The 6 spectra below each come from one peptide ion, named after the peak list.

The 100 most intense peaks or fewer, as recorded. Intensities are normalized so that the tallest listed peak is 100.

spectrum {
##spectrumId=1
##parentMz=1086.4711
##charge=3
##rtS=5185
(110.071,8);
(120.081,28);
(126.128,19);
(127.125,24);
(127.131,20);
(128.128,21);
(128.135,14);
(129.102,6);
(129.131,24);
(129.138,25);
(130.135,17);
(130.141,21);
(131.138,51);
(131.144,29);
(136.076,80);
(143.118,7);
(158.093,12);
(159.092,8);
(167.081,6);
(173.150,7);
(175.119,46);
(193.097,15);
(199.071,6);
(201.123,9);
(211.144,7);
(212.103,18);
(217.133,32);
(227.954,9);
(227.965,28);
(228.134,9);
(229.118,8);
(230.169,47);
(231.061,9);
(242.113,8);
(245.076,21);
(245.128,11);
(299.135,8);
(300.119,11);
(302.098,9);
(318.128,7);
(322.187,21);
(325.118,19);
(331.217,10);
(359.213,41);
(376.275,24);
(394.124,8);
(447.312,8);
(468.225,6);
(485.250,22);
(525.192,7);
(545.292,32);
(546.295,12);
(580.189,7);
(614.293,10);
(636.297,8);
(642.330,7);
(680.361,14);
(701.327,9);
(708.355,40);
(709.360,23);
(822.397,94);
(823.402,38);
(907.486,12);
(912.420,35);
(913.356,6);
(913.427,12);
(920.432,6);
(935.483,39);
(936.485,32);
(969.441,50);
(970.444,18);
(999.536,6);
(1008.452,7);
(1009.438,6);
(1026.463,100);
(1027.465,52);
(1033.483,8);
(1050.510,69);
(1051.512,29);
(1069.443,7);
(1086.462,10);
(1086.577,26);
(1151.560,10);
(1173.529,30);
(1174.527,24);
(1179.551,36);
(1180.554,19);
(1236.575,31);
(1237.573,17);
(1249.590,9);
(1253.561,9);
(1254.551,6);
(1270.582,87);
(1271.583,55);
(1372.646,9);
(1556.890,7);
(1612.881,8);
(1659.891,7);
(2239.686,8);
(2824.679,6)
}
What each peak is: 120.081 is immonium F | 126.128 is reporter ion | 127.125 is reporter ion | 127.131 is reporter ion | 128.128 is reporter ion | 128.135 is reporter ion | 129.131 is reporter ion | 129.138 is reporter ion | 130.135 is reporter ion | 130.141 is reporter ion | 131.138 is reporter ion | 131.144 is reporter ion | 136.076 is immonium Y | 158.093 is y1-NH3 | 159.092 is immonium W | 175.119 is y1 | 201.123 is internal ID-CO | 212.103 is internal NP | 217.133 is internal PF-CO | 228.134 is internal NI | 229.118 is internal ID | 230.169 is cleaved tag | 231.061 is internal DD | 245.076 is internal DE | 245.128 is internal PF | 299.135 is y4-NH3^2 | 302.098 is internal DEG | 322.187 is y2 | 331.217 is a1 | 359.213 is b1 | 394.124 is internal YDD | 468.225 is y3-NH3 | 485.250 is y3 | 545.292 is b2 | 546.295 is b2+i | 614.293 is y4 | 680.361 is a3 | 701.327 is y5 | 708.355 is b3 | 709.360 is b3+i | 822.397 is b4 | 823.402 is b4+i | 907.486 is a5 | 912.420 is y7 | 913.427 is y7+i | 935.483 is b5 | 936.485 is b5+i | 969.441 is y8 | 970.444 is y8+i | 1008.452 is y9-H2O | 1009.438 is y9-NH3 | 1026.463 is y9 | 1027.465 is y9+i | 1033.483 is b6-NH3 | 1050.510 is b6 | 1051.512 is b6+i | 1151.560 is a7 | 1173.529 is y10 | 1174.527 is y10+i | 1179.551 is b7 | 1180.554 is b7+i | 1236.575 is b8 | 1237.573 is b8+i | 1253.561 is y11-NH3 | 1270.582 is y11 | 1271.583 is y11+i
Proposed peptides:
* (tmt)-EWYNIDEGYDDENNPFGGPNSEYFR with an M+1 precursor 95%
Modifications: a TMT 6/10/11-plex tag on the N-terminus
Formula: C143[13C]4H195N34[15N]O50
Matched intensity: 84%
Backbone bonds with an ion: 18 of 24
Protein's organism: Drosophila melanogaster

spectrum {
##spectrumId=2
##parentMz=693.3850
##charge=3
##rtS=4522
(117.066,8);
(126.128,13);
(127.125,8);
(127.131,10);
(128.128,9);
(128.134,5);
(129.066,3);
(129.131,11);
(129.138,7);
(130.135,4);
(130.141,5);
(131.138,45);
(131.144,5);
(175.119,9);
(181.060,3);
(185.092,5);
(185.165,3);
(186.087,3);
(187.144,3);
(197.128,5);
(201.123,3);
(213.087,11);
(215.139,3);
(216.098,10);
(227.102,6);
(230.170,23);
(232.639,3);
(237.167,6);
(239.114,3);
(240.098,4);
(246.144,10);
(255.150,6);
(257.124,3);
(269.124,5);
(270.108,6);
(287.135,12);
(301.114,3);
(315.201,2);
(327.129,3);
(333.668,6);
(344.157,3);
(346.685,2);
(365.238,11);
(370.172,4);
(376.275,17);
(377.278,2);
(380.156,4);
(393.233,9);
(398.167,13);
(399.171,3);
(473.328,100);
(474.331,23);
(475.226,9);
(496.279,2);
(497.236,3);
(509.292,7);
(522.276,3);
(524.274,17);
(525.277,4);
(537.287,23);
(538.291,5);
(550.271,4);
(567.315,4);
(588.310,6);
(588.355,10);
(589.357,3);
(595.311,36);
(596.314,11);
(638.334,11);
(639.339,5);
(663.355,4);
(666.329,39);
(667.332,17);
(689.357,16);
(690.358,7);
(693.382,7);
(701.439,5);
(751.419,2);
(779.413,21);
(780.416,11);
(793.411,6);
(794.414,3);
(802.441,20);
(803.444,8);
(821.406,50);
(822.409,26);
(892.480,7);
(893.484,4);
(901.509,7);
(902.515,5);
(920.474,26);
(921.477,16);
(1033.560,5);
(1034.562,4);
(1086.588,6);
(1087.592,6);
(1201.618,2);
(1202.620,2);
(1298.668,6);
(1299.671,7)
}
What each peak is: 126.128 is reporter ion | 127.125 is reporter ion | 127.131 is reporter ion | 128.128 is reporter ion | 128.134 is reporter ion | 129.131 is reporter ion | 129.138 is reporter ion | 130.135 is reporter ion | 130.141 is reporter ion | 131.138 is reporter ion | 131.144 is reporter ion | 185.092 is internal DP-CO | 201.123 is internal LS | 213.087 is internal DP | 216.098 is internal SQ | 227.102 is internal PE | 230.170 is cleaved tag | 237.167 is y2^2 | 257.124 is internal QQ | 344.157 is internal SQQ | 365.238 is a1 | 376.275 is y1 | 377.278 is y1+i | 393.233 is b1 | 473.328 is y2 | 474.331 is y2+i | 496.279 is a2 | 524.274 is b2 | 525.277 is b2+i | 567.315 is a3 | 588.355 is y3 | 589.357 is y3+i | 595.311 is b3 | 596.314 is b3+i | 701.439 is y4 | 793.411 is a5 | 794.414 is a5+i | 821.406 is b5 | 822.409 is b5+i | 892.480 is a6 | 893.484 is a6+i | 920.474 is b6 | 921.477 is b6+i | 1033.560 is b7 | 1034.562 is b7+i
Proposed peptides:
* (tmt)-YMAPEVLSQQLDPK(tmt) with an M+1 precursor 98%
Modifications: a TMT 6/10/11-plex tag on the N-terminus and a TMT 6/10/11-plex tag on K14
Formula: C88[13C]8H155N19[15N]2O27S
Matched intensity: 60%
Backbone bonds with an ion: 10 of 13

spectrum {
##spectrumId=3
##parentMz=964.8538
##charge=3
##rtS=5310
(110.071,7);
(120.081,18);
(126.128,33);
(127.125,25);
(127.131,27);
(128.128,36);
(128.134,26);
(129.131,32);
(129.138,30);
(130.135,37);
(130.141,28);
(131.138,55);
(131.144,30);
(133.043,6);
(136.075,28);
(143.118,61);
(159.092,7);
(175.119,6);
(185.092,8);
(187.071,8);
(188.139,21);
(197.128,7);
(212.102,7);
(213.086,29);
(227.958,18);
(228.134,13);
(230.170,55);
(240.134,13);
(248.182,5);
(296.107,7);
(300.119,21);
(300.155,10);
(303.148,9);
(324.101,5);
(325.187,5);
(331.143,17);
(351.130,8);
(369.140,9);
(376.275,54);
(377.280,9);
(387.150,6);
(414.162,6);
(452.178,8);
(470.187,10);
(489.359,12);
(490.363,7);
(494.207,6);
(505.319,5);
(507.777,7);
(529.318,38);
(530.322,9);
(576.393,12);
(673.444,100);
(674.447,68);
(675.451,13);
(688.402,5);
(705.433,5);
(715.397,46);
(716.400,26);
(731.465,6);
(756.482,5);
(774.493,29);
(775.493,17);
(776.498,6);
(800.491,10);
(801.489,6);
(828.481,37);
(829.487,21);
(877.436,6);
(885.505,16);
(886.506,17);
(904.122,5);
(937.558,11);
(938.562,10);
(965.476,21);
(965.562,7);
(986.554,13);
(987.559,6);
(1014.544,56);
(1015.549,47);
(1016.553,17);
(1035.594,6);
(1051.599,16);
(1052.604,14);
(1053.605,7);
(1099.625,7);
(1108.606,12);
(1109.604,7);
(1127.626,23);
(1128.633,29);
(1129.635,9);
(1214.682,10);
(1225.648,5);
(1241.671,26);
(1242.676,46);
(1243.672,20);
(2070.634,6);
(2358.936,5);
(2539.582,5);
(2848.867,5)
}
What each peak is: 126.128 is reporter ion | 127.125 is reporter ion | 127.131 is reporter ion | 128.128 is reporter ion | 128.134 is reporter ion | 129.131 is reporter ion | 129.138 is reporter ion | 130.135 is reporter ion | 130.141 is reporter ion | 131.138 is reporter ion | 131.144 is reporter ion | 136.075 is immonium Y | 159.092 is immonium W | 185.092 is internal PS | 187.071 is internal GE | 212.102 is internal NP | 213.086 is internal PD | 228.134 is internal IN | 230.170 is cleaved tag | 300.119 is internal PDS | 300.155 is internal IGE | 325.187 is internal INP | 376.275 is y1 | 377.280 is y1+i | 387.150 is internal PDSS | 414.162 is internal NPDS | 489.359 is y2 | 490.363 is y2+i | 529.318 is b3 | 530.322 is b3+i | 576.393 is y3 | 673.444 is y4 | 674.447 is y4+i | 675.451 is y4+2i | 715.397 is b4 | 716.400 is b4+i | 756.482 is y5-H2O | 774.493 is y5 | 775.493 is y5+i | 776.498 is y5+2i | 800.491 is a5 | 801.489 is a5+i | 828.481 is b5 | 829.487 is b5+i | 885.505 is b6 | 886.506 is b6+i | 937.558 is y6 | 938.562 is y6+i | 986.554 is a7 | 987.559 is a7+i | 1014.544 is b7 | 1015.549 is b7+i | 1016.553 is b7+2i | 1051.599 is y7 | 1052.604 is y7+i | 1053.605 is y7+2i | 1127.626 is b8 | 1128.633 is b8+i | 1129.635 is b8+2i | 1241.671 is b9
Proposed peptides:
* (tmt)-GLEWIGEINPDSSTINYTPSLK(tmt) 90%
Modifications: a TMT 6/10/11-plex tag on the N-terminus and a TMT 6/10/11-plex tag on K22
Formula: C125[13C]8H208N28[15N]2O41
Error: +2.5 ppm
Matched intensity: 76%
Backbone bonds with an ion: 14 of 21

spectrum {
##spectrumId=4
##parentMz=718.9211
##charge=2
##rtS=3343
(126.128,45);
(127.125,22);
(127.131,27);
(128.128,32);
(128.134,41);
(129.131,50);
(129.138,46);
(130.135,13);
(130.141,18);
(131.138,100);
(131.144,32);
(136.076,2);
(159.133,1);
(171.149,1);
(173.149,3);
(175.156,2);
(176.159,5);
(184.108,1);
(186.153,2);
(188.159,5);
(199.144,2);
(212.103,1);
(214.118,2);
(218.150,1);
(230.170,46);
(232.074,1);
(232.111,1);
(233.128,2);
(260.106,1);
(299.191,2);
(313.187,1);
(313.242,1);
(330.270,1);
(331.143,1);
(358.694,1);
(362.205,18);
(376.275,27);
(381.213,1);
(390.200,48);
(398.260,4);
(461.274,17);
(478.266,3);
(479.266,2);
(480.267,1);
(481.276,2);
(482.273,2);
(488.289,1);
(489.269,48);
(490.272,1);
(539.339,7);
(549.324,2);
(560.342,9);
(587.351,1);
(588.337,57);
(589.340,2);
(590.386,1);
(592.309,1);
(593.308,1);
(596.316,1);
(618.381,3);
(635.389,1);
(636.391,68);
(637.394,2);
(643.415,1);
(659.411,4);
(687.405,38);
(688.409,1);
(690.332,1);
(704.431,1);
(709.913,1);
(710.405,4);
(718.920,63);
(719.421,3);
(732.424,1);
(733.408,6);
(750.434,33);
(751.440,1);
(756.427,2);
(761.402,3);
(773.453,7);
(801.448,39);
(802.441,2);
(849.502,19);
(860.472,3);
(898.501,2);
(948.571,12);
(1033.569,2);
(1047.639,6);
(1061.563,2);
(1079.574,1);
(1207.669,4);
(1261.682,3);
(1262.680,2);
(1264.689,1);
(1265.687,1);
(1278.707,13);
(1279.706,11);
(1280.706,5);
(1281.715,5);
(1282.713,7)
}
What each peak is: 126.128 is reporter ion | 127.125 is reporter ion | 127.131 is reporter ion | 128.128 is reporter ion | 128.134 is reporter ion | 129.131 is reporter ion | 129.138 is reporter ion | 130.135 is reporter ion | 130.141 is reporter ion | 131.138 is reporter ion | 131.144 is reporter ion | 136.076 is immonium Y | 171.149 is internal VV-CO | 184.108 is internal NP-CO | 199.144 is internal VV | 212.103 is internal NP | 214.118 is internal VN | 230.170 is cleaved tag | 313.187 is internal VVN | 362.205 is a1 | 376.275 is y1 | 390.200 is b1 | 461.274 is a2 | 489.269 is b2 | 490.272 is b2+i | 539.339 is y2 | 560.342 is a3 | 588.337 is b3 | 589.340 is b3+i | 618.381 is y3-H2O | 636.391 is y3 | 637.394 is y3+i | 659.411 is a4 | 687.405 is b4 | 688.409 is b4+i | 709.913 is precursor-H2O^2 | 710.405 is precursor-NH3^2 | 718.920 is precursor^2 | 719.421 is precursor^2+i | 732.424 is y4-H2O | 733.408 is y4-NH3 | 750.434 is y4 | 751.440 is y4+i | 773.453 is a5 | 801.448 is b5 | 849.502 is y5 | 898.501 is b6 | 948.571 is y6 | 1033.569 is a7 | 1047.639 is y7 | 1061.563 is b7
Proposed peptides:
* (tmt)-C(cam)VVVNPYK(tmt) 99%
Modifications: a TMT 6/10/11-plex tag on the N-terminus, carbamidomethylation on C1 and a TMT 6/10/11-plex tag on K8
Formula: C60[13C]8H111N13[15N]2O16S
Error: +0.9 ppm
Matched intensity: 90%
Backbone bonds with an ion: 7 of 7
Specificity: one end was not made by the enzyme

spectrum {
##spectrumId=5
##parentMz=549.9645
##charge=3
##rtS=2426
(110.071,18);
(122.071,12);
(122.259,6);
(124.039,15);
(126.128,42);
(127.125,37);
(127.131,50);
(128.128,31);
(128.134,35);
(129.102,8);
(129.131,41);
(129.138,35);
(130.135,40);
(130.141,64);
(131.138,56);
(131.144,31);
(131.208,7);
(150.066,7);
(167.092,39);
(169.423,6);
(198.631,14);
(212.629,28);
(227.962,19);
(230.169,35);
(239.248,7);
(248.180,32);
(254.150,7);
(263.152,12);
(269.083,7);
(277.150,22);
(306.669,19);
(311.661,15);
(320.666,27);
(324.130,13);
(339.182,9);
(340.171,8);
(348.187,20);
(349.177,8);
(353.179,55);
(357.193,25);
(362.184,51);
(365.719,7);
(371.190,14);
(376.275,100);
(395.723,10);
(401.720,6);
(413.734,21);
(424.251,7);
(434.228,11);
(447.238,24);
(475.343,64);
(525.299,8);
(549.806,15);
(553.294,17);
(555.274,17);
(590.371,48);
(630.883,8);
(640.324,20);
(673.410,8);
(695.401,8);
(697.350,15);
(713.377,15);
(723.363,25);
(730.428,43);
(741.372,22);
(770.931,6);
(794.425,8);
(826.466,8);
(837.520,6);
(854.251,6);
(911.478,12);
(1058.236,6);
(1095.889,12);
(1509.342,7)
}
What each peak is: 110.071 is immonium H | 126.128 is reporter ion | 127.125 is reporter ion | 127.131 is reporter ion | 128.128 is reporter ion | 128.134 is reporter ion | 129.131 is reporter ion | 129.138 is reporter ion | 130.135 is reporter ion | 130.141 is reporter ion | 131.138 is reporter ion | 131.144 is reporter ion | 212.629 is b1^2 | 230.169 is cleaved tag | 277.150 is b2^2 | 311.661 is b3-H2O^2 | 320.666 is b3^2 | 362.184 is b4-H2O^2 | 371.190 is b4^2 | 376.275 is y1 | 424.251 is b1 | 447.238 is b6-H2O^2 | 475.343 is y2 | 525.299 is a2 | 553.294 is b2 | 590.371 is y3 | 640.324 is b3 | 673.410 is y4-CH4SO | 713.377 is a4 | 723.363 is b4-H2O | 730.428 is y5-CH4SO | 741.372 is b4 | 794.425 is y5 | 911.478 is b6
Proposed peptides:
* (tmt)-H(cam)ESTLGM(ox)DVK(tmt) 90%
Modifications: a TMT 6/10/11-plex tag on the N-terminus, carbamidomethylation on H1, oxidation on M7 and a TMT 6/10/11-plex tag on K10
Formula: C64[13C]8H120N16[15N]2O23S
Error: +0.8 ppm
Matched intensity: 68%
Backbone bonds with an ion: 9 of 9

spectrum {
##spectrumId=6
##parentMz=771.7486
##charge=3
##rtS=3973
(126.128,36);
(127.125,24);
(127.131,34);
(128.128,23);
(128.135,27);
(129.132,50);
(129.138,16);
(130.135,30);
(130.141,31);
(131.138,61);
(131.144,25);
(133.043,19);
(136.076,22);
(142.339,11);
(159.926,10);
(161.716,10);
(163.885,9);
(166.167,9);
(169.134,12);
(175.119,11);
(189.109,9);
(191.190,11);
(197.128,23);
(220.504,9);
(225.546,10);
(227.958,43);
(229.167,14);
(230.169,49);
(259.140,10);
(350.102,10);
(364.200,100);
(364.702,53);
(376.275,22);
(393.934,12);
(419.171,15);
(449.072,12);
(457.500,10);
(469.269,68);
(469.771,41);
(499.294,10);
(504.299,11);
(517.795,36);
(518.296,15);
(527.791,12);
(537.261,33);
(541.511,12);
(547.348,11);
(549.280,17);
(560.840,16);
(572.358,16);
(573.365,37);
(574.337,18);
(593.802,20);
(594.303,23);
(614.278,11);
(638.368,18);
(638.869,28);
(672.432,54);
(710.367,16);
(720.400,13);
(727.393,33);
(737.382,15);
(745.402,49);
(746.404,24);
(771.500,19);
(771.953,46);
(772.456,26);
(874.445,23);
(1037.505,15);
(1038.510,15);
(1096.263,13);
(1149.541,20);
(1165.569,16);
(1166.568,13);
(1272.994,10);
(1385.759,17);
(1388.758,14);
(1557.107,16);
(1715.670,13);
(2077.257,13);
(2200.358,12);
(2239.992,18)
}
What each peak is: 126.128 is reporter ion | 127.125 is reporter ion | 127.131 is reporter ion | 128.128 is reporter ion | 128.135 is reporter ion | 129.132 is reporter ion | 129.138 is reporter ion | 130.135 is reporter ion | 130.141 is reporter ion | 131.138 is reporter ion | 131.144 is reporter ion | 133.043 is immonium C(cam) | 136.076 is immonium Y | 175.119 is y1 | 230.169 is cleaved tag | 259.140 is y2-NH3 | 364.200 is b4^2 | 364.702 is b4^2+i | 419.171 is y3-NH3 | 469.269 is b6^2 | 469.771 is b6^2+i | 517.795 is b7^2 | 518.296 is b7^2+i | 549.280 is y4 | 574.337 is b8^2 | 638.368 is b9^2 | 638.869 is b9^2+i | 710.367 is b4-NH3 | 727.393 is b4 | 745.402 is y6 | 746.404 is y6+i | 874.445 is y7 | 1037.505 is y8 | 1038.510 is y8+i | 1165.569 is y9 | 1166.568 is y9+i
Proposed peptides:
* (tmt)-ERPDLPPIQYEPVLC(cam)TR with an M+1 precursor 99%
Modifications: a TMT 6/10/11-plex tag on the N-terminus and carbamidomethylation on C15
Formula: C100[13C]4H167N26[15N]O30S
Matched intensity: 58%
Backbone bonds with an ion: 9 of 16
Protein's organism: Drosophila melanogaster

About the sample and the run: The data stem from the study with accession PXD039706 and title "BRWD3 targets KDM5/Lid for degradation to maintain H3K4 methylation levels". Organism(s): Drosophila melanogaster. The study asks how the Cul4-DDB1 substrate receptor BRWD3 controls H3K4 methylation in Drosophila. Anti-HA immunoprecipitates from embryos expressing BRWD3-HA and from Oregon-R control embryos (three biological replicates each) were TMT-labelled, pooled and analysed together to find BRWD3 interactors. Recorded for this sample: material: embryos; time: 18-24 h after egg laying; extract: anti-HA immunoprecipitation; mixed conditions: BRWD3-HA IP and Oregon-R control IP, 3 replicates each. Digestion protease: trypsin. Spectra from Orbitrap Fusion, fragmentation method HCD.